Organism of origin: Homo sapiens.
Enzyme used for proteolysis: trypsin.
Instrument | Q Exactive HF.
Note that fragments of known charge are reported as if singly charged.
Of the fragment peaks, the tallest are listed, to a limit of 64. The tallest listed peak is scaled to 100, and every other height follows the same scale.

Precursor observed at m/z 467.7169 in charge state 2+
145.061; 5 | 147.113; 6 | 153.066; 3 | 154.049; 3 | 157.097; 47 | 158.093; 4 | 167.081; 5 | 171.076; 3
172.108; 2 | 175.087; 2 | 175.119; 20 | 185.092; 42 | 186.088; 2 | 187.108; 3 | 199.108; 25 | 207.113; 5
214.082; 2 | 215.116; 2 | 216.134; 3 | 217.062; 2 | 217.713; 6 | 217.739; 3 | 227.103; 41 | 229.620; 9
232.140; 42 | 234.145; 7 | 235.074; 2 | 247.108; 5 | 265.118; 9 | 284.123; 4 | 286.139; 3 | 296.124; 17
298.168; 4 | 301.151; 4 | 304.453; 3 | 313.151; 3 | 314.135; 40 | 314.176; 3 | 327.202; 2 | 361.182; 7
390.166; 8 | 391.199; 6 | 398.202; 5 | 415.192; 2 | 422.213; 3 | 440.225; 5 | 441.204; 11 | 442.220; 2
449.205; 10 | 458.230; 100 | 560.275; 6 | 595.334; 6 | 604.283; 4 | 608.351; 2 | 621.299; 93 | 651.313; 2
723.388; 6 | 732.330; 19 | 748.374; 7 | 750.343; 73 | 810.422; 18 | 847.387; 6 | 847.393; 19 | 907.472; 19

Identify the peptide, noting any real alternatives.
* SPEYPEGR | 0.99

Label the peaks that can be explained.
157.10 [a2], 158.09 [y1-NH3], 167.08 [b2-H2O], 175.12 [y1], 185.09 [b2], 199.11 [int(PE-CO)], 215.12 [y2-NH3], 227.10 [int(PE)], 229.62 [y4^2+], 232.14 [y2], 284.12 [int(PEG)], 286.14 [a3], 296.12 [b3-H2O], 314.14 [b3], 361.18 [y3], 390.17 [int(PEY)], 415.19 [y7-H2O^2+], 440.23 [y4-H2O], 441.20 [y4-NH3], 621.30 [y5], 732.33 [y6-H2O], 750.34 [y6], 847.39 [y7]

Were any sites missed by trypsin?
Missed sites: 0.

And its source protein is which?
Acetyl-CoA carboxylase 1 (ACACA, Q13085), residues 1668 to 1675.